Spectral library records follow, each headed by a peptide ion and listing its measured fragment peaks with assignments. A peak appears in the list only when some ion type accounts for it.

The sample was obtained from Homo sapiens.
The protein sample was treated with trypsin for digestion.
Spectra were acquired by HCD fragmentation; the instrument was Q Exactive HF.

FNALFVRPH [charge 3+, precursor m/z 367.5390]
120.08 ... 1000 = imm(F)
156.08 ... 38 = y1
157.13 ... 100 = int AL-28
158.09 ... 105 = int NA-28
185.13 ... 38 = int AL
186.09 ... 59 = int NA
233.16 ... 25 = int LF-28
234.12 ... 14 = a2
235.12 ... 25 = y2-18
245.09 ... 25 = b2-17
253.13 ... 50 = y2
254.16 ... 16 = int RP
261.16 ... 12 = int LF
262.12 ... 32 = b2
299.17 ... 37 = int NAL
328.19 ... 70 = y5^2+
333.15 ... 12 = b3
384.73 ... 15 = y6^2+
403.24 ... 33 = int FVR
409.23 ... 48 = y3
508.30 ... 162 = y4
655.37 ... 298 = y5
768.45 ... 74 = y6
ID confidence: very high